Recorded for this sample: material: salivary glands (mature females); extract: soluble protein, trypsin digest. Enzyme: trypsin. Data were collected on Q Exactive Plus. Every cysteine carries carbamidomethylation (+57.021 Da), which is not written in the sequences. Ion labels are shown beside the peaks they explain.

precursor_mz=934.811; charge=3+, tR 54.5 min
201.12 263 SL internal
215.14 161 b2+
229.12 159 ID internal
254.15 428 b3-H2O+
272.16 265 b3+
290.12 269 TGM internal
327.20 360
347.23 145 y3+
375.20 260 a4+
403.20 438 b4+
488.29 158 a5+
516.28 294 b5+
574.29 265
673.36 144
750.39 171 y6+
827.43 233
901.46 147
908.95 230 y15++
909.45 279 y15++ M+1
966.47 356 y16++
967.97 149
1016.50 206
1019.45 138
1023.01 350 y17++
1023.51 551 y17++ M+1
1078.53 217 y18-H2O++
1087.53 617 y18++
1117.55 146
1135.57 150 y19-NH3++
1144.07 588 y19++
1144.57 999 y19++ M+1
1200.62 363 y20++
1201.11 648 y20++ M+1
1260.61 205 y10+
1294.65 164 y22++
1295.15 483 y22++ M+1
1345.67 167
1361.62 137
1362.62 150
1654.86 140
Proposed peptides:
* ITGMLLEIDNSELLHMLEHHESLK, 90%
Modifications: none; Bonds covered: 11 of 23; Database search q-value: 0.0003; Observed mass: 2801.411 Da